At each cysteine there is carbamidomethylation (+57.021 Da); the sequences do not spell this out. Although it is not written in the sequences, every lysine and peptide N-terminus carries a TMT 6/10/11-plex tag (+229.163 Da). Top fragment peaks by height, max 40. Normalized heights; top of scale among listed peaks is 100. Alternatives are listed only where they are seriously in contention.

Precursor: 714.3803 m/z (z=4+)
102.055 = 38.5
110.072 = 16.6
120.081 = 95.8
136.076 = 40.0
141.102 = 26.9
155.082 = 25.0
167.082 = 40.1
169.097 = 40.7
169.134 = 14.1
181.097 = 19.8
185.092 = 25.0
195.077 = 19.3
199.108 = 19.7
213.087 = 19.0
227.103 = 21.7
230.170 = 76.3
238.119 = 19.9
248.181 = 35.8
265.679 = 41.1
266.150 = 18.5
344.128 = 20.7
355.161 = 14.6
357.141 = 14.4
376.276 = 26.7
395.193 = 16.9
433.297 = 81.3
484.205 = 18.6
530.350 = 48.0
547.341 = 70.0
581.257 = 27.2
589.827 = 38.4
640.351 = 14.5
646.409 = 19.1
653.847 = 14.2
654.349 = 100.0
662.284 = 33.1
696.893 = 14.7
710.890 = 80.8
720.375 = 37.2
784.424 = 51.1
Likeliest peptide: DKPTYDEIFYTLS[Phospho]PVNGK (confidence 0.50); or DKPTYDEIFY[Phospho]TLSPVNGK (confidence 0.25); or DKPTYDEIFYT[Phospho]LSPVNGK (confidence 0.10)
From protein: EH domain-containing protein 1 (Ehd1, Q9WVK4) | Protein positions: 444-461 | Neutral mass: 2853.492 Da
Assignments (top candidate):
* 102.055 = Imm-E
* 120.081 = Imm-F
* 136.076 = Imm-Y
* 181.097 = PT-H2O internal
* 199.108 = PT internal
* 230.170 = tag ion
* 376.276 = y1
* 433.297 = y2
* 547.341 = y3
* 589.827 = b6++
* 646.409 = y4
* 654.349 = b7++
* 710.890 = b8++
* 784.424 = b9++

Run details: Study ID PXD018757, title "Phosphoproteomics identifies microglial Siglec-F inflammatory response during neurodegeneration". Origin (species): Mus musculus. Conditions of this sample: method: TMT labelled, phosphopeptide enrichment, LC-MS/MS. Protein digestion was performed with trypsin. MS/MS fragmentation: HCD.